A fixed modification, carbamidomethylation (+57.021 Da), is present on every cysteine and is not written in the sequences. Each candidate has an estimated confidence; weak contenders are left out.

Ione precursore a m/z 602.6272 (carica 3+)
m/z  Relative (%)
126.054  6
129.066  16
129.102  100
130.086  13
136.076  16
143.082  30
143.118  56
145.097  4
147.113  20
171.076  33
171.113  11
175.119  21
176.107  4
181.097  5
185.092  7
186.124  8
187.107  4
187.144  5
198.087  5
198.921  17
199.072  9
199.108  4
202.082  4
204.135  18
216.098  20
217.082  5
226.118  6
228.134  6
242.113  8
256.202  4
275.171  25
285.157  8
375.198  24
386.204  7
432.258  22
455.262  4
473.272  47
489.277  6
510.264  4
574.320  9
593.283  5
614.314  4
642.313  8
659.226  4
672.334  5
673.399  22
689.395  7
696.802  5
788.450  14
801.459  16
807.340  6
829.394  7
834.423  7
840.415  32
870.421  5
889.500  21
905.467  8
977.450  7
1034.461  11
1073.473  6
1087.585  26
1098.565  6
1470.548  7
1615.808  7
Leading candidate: NTSEFNSHTTLTPTAGK
Conf.: 99%
Mods: none | Chemical formula: C76H120N22O29 | Calculated monoisotopic mass: 1804.8592 Da | Precursor mass error: +0.3 ppm | Bond coverage: 9 of 16 | Source protein: Vacuolar protein sorting-associated protein 33A (A0A5K4FAI0) | Protein's organism: Schistosoma mansoni | Observed mass: 1804.860 Da | Stretches of unproven order: N1-T2, S3-F5, N6-H8, T10-L11, P13-T14
Annotation:
129.102 y1-H2O
130.086 y1-NH3
147.113 y1
186.124 y2-H2O
187.107 y2-NH3
198.087 b2-H2O
199.072 b2-NH3
204.135 y2
216.098 b2
228.134 y5-H2O 2+
275.171 y3
455.262 y5-H2O
473.272 y5
574.320 y6
614.314 y12 2+
788.450 y8
889.500 y9

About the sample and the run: Sample species: Schistosoma mansoni. The sample: material: esophageal fragment; time: adult, 45 days after mouse infection. The proteins had been digested by trypsin.